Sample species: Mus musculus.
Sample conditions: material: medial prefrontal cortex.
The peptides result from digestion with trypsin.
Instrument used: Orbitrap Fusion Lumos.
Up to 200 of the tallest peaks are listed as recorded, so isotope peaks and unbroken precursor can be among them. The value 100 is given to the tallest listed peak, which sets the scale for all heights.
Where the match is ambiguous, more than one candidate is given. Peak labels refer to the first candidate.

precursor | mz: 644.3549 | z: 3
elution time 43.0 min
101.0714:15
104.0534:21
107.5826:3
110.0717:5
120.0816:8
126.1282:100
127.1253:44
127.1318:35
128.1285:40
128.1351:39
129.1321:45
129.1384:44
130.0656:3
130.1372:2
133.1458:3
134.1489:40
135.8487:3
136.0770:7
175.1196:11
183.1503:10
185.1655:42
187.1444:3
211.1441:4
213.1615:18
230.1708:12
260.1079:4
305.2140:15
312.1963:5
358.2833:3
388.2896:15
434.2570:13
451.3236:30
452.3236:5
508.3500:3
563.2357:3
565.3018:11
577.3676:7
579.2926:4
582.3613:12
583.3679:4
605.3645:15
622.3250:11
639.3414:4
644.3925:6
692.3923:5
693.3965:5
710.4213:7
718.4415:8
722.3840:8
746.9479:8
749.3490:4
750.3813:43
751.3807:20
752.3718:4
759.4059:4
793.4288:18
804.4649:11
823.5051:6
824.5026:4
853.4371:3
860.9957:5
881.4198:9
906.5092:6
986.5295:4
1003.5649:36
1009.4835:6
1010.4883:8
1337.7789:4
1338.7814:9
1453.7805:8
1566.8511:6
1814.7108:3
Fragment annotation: y1 451.3236, y2 582.3613, y3 710.4213, y4 823.5051, b1 434.2570, b2 565.3018, b3 622.3250, b4 750.3813, b5 881.4198, b6 1009.4835, y3-NH3 693.3965, a4 722.3840, Q immonium 101.0714, M immonium 104.0534, cleaved tag 305.2140, reporter 126.1282, reporter 127.1253, reporter 127.1318, reporter 128.1285, reporter 128.1351, reporter 129.1321, reporter 129.1384, reporter 130.1372, reporter 133.1458, reporter 134.1489, y1 M+1 452.3236, y2 M+1 583.3679, b4 M+1 751.3807, y4 M+1 824.5026, b6 M+1 1010.4883
Proposed peptides:
  (tmtpro)-EMGQMQVLQMK(tmtpro) - 99%
Modifications: a TMTpro tag on the N-terminus and a TMTpro tag on K11; Formula: C70[13C]14H145N17[15N]4O23S3; Monoisotopic mass: 1930.0335 Da; Error: +4.8 ppm; Backbone bonds with an ion: 10 of 10; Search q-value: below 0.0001; From protein: DNA repair protein RAD50 (Rad50, P70388); Protein's organism: Mus musculus; Neutral mass: 1930.043 Da